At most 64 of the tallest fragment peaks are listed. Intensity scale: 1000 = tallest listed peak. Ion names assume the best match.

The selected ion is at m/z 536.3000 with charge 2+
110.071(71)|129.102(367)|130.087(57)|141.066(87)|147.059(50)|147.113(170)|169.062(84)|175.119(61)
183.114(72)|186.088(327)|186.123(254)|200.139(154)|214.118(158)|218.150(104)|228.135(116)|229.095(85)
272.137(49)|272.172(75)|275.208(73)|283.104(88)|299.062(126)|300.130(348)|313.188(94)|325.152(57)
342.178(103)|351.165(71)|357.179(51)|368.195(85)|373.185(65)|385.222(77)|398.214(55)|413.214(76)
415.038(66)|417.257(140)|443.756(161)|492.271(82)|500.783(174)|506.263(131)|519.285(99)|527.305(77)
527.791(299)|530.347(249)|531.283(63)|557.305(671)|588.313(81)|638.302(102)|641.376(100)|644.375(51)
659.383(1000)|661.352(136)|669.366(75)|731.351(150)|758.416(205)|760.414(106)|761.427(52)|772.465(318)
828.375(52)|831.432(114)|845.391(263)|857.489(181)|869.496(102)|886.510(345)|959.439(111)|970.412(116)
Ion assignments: y1 +K at 147.113; y3 +NR at 417.257; y4 +L at 530.347; y5 +E at 659.383; y6 +I at 772.465; y7 +N at 886.510; y7²⁺ at 443.756; y8²⁺ +N at 500.783; b2 +AN at 186.088; b3 +N at 300.130; b4 +I at 413.214; y1-H2O at 129.102; y1-NH3 at 130.087; y5-H2O at 641.376; y7-NH3 at 869.496; y8-NH3²⁺ at 492.271; b2-NH3 at 169.062; b3-NH3 at 283.104; a3 at 272.137; a4 at 385.222; p-NH3²⁺ at 527.791; internal NI-CO at 200.139; internal NI at 228.135; internal NN at 229.095; internal NNI at 342.178; internal NIE at 357.179
Proposed sequence: ANNIELNRK
Certainty: confident
PTMs: none
Monoisotopic mass: 1070.5833 Da
Matched intensity: 53%
Source protein: Large ribosomal subunit protein bL20 (rplT, F0RHF5)
Residues: 85-93
Protein's organism: Cellulophaga lytica
Precursor neutral mass: 1070.585 Da

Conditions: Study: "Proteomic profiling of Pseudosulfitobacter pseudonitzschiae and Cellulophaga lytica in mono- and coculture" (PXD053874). The study covers Cellulophaga lytica and Pseudosulfitobacter pseudonitzschiae. The proteins underwent trypsin digestion. Note that the data were acquired on Orbitrap Exploris 480 with HCD fragmentation.